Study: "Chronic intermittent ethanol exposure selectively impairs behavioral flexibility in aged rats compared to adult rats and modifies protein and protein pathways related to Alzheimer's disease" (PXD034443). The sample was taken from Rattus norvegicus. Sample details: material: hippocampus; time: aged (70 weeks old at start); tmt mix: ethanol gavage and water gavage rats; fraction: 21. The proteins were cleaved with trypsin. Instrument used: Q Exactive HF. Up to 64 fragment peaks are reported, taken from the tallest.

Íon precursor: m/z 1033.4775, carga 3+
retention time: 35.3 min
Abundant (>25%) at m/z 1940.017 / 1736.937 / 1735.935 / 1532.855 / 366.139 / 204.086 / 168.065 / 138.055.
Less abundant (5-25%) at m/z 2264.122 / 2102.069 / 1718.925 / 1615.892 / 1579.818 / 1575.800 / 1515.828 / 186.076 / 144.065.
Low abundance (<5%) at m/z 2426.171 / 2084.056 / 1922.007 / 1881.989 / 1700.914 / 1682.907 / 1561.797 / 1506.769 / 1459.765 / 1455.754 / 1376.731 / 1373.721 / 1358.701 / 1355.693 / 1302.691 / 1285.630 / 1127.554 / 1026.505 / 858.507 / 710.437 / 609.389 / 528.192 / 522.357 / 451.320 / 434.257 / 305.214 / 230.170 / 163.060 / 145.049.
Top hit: (+304.21)-EQN(+1565.56)FTSAK(+304.21) 0.90
Modifications: a TMTpro tag on the N-terminus, an N-glycan of composition HexNAc3Hex5Fuc1 on N3 and a TMTpro tag on K8 | Calculated mass: 3097.4093 Da | Precursor error: +0.4 ppm | Share of listed intensity explained: 54% | Cleavages seen: 5 of 7 | Neutral mass: 3097.411 Da | Order not fixed by the main ion series: Q2-F4
Fragment matches: 138.055 -> HexNAc fragment, 204.086 -> HexNAc, 168.065 -> HexNAc-2H2O, 1532.855 -> Y0+, 1735.935 -> Y1+, 366.139 -> HexHexNAc, 186.076 -> HexNAc-H2O, 144.065 -> HexNAc fragment, 710.437 -> y4+, 451.320 -> y1+, 609.389 -> y3+, 434.257 -> b1+, 522.357 -> y2+, 1881.989 -> Y1+Fuc+, 528.192 -> Hex2HexNAc, 305.214 -> tag ion